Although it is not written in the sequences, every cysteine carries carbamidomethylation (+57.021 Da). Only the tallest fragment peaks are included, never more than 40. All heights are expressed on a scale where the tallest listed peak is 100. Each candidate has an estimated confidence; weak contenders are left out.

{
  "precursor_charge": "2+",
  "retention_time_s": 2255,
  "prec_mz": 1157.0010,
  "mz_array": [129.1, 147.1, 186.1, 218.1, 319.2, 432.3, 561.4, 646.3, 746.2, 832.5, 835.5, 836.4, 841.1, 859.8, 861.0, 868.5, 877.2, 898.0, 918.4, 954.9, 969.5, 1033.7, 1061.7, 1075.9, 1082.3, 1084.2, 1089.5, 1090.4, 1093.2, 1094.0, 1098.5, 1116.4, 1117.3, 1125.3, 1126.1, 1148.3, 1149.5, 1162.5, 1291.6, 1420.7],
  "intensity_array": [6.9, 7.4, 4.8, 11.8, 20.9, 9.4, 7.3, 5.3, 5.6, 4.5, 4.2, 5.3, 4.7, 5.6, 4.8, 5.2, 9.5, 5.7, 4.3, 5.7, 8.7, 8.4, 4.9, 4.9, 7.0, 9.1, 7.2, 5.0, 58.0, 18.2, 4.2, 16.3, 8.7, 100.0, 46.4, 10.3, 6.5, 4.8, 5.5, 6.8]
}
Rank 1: EM[+15.9949]NERLEDEEEM[+15.9949]NAELTAK [confident]
Molecular formula: C91H149N25O41S2 | Theoretical neutral mass: 2311.9784 Da | Mass error: +3.9 ppm | Bonds covered: 11 of 18 | Measured neutral mass: 2311.987 Da | Order not shown by the fragments: E1-E7, N13-A14
Labelled peaks:
m/z 147.1: y1 +K
m/z 218.1: y2 +A
m/z 319.2: y3 +T
m/z 432.3: y4 +L
m/z 561.4: y5 +E
m/z 746.2: y7 +NA
m/z 918.4: b7
m/z 1033.7: b8 +D
m/z 1162.5: b9 +E
m/z 1291.6: b10 +E
m/z 646.3: b10^2
m/z 1420.7: b11 +E
m/z 877.2: b14^2 +M[+15.9949]NA
m/z 129.1: y1-18

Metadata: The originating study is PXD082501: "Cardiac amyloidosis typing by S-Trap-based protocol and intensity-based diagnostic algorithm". Sample origin: Homo sapiens. Sample conditions: material: endomyocardial biopsy, amyloid-rich microdissected area; clinical group: cardiac amyloidosis; extract: S-Trap tryptic digest. The protease used was trypsin. The fragmentation method was HCD, and the measurements were made on Orbitrap Fusion. MS2 resolution: low (0.5 m/z tolerance).